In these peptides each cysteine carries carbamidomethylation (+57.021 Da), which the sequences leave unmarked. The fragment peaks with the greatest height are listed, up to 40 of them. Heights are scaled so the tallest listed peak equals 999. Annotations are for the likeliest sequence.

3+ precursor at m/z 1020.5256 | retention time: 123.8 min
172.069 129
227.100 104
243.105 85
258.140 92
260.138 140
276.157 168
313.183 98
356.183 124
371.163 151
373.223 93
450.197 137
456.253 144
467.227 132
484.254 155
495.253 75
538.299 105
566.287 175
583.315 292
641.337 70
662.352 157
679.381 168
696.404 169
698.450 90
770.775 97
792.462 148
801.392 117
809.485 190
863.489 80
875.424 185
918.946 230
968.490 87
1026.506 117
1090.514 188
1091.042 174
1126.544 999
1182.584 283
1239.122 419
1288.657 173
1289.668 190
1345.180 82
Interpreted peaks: y2 +EK (276.157); y7 (801.392); y10 +MHL (1182.584); y11++ +V (641.337); y15++ (875.424); y16++ +S (918.946); y17++ +V (968.490); y19++ +ED (1090.514); y22++ +LIA (1239.122); y23++ +V (1288.657); y24++ +L (1345.180); b2 +GN (172.069); b3 +A (243.105); b4 +Q (371.163); b5 +L (484.254); b6 +V (583.315); b7 +L (696.404); b8 +I (809.485); y2-H2O (258.140); b5-NH3 (467.227); b6-NH3 (566.287); b7-NH3 (679.381); b8-NH3 (792.462); b9-NH3 (863.489); a5 (456.253); int(PE) (227.100); int(AQL) (313.183)
Top candidate: GNAQLVLIAEDVSPEEIVMHLPELADEK
Estimated confidence: 99%
Monoisotopic mass: 3058.5533 Da
Error: +0.6 ppm
Explained intensity: 63%
Bond coverage: 15 of 27
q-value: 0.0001
Observed mass: 3058.555 Da

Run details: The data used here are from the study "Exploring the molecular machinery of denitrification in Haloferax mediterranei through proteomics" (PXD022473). Sample source (organism): Haloferax mediterranei ATCC 33500. Recorded for this sample: strain: R-4 (ATCC 33500); material: membrane fraction (detergent micelles); genotype: wild type; treatment: anaerobic with 50 mM nitrate (denitrifying); time: 6 days anaerobic incubation; medium: 20% salt water with 0.5% yeast extract; extract: Triton X-100 solubilised membrane proteins; method: reversed-phase peptide LC, positive ESI QTOF, Auto MS/MS. The digesting enzyme was trypsin. Peptide fragmentation: CID.